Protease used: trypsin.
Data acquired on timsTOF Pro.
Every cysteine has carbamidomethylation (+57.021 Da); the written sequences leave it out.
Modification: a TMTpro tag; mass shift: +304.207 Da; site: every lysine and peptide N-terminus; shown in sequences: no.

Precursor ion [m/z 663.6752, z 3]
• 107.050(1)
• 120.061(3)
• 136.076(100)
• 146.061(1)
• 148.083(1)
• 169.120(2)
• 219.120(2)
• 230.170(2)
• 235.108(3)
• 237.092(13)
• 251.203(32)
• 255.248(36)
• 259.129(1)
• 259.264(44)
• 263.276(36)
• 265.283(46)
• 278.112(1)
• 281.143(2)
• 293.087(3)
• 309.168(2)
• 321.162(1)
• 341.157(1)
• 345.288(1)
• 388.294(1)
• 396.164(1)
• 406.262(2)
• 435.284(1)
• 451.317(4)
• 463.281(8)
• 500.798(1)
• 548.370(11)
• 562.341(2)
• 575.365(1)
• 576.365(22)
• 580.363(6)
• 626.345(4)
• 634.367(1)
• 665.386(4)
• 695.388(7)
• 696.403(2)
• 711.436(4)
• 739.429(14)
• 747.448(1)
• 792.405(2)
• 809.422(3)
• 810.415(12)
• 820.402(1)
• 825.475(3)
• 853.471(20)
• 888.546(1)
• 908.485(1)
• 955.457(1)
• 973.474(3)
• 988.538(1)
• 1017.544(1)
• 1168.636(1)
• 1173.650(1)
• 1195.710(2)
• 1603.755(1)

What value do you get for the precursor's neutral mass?
The expression (m/z − 1.00728) × 3 evaluates to 1988.004 Da.

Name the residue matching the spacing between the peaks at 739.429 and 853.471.
The match is asparagine (N): gap 114.042, residue mass 114.043.

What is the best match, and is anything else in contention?
TGLYNYYDDEK [99%]

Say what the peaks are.
136.076: imm Y
278.112: int(YN)
406.262: b1
435.284: a2
451.317: y1
463.281: b2
548.370: a3
576.365: b3
580.363: y2
695.388: y3
711.436: a4
739.429: b4
792.405: y4-H2O
810.415: y4
825.475: a5
853.471: b5
955.457: y5-H2O
973.474: y5

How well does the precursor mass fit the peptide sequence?
Theoretical m/z = 663.6747, thus error = +0.7 ppm.

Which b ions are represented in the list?
b1, b2, b3, b4 and b5.

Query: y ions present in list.
y1, y2, y3, y4 and y5.